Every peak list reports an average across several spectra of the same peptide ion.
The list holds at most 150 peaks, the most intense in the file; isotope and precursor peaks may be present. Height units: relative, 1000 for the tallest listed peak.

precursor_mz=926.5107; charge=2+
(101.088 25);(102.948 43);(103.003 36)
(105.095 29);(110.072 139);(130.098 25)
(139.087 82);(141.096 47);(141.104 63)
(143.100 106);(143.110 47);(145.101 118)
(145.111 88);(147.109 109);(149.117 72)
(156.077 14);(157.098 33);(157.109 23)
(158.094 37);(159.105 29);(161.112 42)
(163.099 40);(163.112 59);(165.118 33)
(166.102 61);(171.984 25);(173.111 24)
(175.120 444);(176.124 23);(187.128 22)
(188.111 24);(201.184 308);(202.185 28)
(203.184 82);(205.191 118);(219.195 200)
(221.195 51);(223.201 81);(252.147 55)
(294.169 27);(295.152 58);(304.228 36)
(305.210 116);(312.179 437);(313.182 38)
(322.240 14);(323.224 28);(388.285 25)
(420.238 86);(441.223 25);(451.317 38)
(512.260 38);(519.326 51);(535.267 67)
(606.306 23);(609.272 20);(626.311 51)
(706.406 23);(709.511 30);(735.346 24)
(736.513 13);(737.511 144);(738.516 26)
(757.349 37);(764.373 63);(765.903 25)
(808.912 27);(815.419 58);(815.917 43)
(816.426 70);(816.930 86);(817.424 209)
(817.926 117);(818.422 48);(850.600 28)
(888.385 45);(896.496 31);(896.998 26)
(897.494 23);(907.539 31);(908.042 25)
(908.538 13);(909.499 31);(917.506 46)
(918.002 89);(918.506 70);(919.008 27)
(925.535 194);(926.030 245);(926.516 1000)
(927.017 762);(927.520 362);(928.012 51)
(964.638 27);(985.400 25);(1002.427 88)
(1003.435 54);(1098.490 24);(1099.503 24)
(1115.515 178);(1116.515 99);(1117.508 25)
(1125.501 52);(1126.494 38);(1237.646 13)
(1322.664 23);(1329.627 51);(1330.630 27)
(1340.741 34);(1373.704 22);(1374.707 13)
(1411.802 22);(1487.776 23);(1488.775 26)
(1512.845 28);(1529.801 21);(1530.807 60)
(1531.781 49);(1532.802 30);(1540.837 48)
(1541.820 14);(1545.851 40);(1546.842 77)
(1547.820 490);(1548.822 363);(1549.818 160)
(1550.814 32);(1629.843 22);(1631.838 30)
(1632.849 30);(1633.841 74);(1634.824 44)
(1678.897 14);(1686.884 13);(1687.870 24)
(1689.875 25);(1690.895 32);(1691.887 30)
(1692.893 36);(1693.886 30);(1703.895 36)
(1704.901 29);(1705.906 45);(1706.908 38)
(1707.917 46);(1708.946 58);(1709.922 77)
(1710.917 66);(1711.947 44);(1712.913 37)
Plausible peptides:
1. (itraq8)-K(itraq8)LNMMNAEHR [0.99]
Explained intensity: 43%
Bonds covered: 9 of 9
Residues the ladder does not order: none
Interpreted peaks: imm. H (110.072), y1-H2O (157.109), y1-NH3 (158.094), y1 (175.120), y1 isotope (176.124), y2-H2O (294.169), y2-NH3 (295.152), tag ion (305.210), y2 (312.179), y2 isotope (313.182), y3 (441.223), y4 (512.260), y5-NH3 (609.272), y5 (626.311), b7++ (706.406), a1 (709.511), b1 (737.511), b1 isotope (738.516), y6 (757.349), b2 (850.600), y7 (888.385), precursor-H2O++ (917.506), precursor-NH3++ (918.002), precursor-NH3++ isotope (918.506), precursor-NH3++ 2nd isotope (919.008), precursor++ (926.516), precursor++ isotope (927.017), precursor++ 2nd isotope (927.520), precursor++ 3rd isotope (928.012), b3 (964.638), y8-NH3 (985.400), y8 (1002.427), y8 isotope (1003.435), y9-NH3 (1098.490), y9-NH3 isotope (1099.503), y9 (1115.515), y9 isotope (1116.515), y9 2nd isotope (1117.508), b7 (1411.802), a8 (1512.845), b8 (1540.837), b8 isotope (1541.820)

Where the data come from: The sample was prepared from Escherichia coli. The fragmentation method was HCD.